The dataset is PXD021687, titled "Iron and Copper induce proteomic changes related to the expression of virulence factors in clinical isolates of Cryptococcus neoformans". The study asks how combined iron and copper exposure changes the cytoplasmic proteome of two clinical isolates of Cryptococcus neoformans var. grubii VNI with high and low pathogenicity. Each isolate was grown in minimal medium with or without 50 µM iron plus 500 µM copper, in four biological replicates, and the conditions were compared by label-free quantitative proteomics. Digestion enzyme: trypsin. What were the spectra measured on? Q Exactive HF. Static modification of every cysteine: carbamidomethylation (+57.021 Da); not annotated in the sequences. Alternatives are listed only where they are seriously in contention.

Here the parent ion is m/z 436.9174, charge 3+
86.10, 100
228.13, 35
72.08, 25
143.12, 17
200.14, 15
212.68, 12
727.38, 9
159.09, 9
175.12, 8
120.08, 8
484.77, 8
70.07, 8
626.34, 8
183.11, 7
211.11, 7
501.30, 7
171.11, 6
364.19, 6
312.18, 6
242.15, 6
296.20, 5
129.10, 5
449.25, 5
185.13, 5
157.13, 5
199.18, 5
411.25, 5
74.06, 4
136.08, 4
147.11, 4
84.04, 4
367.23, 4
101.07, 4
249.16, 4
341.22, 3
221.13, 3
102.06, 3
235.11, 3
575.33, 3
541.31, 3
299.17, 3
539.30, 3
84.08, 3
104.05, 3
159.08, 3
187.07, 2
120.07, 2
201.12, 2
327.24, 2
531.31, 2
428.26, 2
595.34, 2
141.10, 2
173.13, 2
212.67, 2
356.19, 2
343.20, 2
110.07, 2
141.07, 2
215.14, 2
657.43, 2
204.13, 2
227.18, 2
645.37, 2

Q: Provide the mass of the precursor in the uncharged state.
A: Computed: 1307.730 Da. Method: (m/z − 1.00728) × 3.

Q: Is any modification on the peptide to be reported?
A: Negative.

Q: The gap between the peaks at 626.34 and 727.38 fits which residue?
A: Peak-to-peak difference 101.04; matches threonine (T), residue mass 101.05.

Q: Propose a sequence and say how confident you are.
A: LNIAGITSQVHR [99%]

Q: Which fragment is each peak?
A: 175.12 [y1+ +R] | 312.18 [y2+ +H] | 411.25 [y3+ +V] | 539.30 [y4+ +Q] | 626.34 [y5+ +S] | 727.38 [y6+ +T] | 364.19 [y6++] | 449.25 [y8++ +GI] | 484.77 [y9++ +A] | 541.31 [y10++ +I] | 228.13 [b2+ +LN] | 341.22 [b3+ +I] | 211.11 [b2-NH3+] | 200.14 [a2+] | 143.12 [internal GI-CO] | 157.13 [internal IA-CO] | 171.11 [internal GI] | 185.13 [internal IA] | 215.14 [internal IT] | 242.15 [internal IAG] | 299.17 [internal NIA] | 343.20 [internal AGIT] | 356.19 [internal NIAG] | 72.08 [imm V] | 74.06 [imm T] | 84.04 [imm Q-NH3] | 86.10 [imm L/I] | 101.07 [imm Q] | 110.07 [imm H]

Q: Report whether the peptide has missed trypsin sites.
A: None present.

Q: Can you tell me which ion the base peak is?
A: The signal at m/z 86.10 is annotated imm L/I: the immonium ion of leucine or isoleucine.